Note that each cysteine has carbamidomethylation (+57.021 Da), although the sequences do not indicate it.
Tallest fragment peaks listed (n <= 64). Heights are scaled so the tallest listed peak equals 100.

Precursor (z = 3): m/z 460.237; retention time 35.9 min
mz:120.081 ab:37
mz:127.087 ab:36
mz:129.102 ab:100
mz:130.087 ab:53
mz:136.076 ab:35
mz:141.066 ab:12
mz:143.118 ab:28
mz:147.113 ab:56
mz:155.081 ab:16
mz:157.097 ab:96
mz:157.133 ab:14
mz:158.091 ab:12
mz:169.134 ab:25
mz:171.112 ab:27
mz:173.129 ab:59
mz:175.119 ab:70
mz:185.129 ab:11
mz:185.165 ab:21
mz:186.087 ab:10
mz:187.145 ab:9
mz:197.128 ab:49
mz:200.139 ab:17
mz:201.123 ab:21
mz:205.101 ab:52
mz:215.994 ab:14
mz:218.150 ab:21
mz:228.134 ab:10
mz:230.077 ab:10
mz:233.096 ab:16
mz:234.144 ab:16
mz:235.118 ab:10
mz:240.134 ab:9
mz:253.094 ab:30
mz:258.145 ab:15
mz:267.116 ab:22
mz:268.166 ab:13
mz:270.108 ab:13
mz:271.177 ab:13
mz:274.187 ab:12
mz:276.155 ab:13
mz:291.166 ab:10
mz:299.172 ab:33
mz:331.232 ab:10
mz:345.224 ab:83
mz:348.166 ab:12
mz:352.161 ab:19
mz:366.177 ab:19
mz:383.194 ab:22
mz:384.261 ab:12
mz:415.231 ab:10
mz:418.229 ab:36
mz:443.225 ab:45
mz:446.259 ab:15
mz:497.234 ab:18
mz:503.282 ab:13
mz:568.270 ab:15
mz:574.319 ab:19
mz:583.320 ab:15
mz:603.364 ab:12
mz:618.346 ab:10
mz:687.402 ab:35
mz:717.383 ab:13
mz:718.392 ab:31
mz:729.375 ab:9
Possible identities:
1. NNELPEVHDAIK (confidence 0.90)
Modifications: none
Molecular formula: C59H95N17O21
Calculated mass: 1377.6888 Da
Explained intensity: 16%
Bond coverage: 5 of 11
Protein match: Bbc1p (BBC1, A0A1D8PE54)
Position in protein: 277-288
Protein's organism: Candida albicans
Order taken from the database: N1-P5, E6-V7, A10-I11
Peak labels: 129.102 is y1-18, 130.087 is y1-17, 147.113 is y1, 331.232 is y3, 446.259 is y4, 568.270 is b5, 583.320 is y5

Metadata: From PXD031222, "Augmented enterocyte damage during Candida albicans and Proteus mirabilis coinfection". The study's record names Candida albicans and Proteus mirabilis HI4320. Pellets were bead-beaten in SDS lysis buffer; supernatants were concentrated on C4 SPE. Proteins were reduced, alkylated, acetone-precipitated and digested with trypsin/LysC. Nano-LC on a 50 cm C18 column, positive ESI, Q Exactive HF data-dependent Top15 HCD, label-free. Experimental condition: strain: HI4320; medium: KBM cell culture medium; treatment: none (unconditioned medium); time: 5 h. The digest was prepared with trypsin. The instrument in this experiment was Q Exactive HF.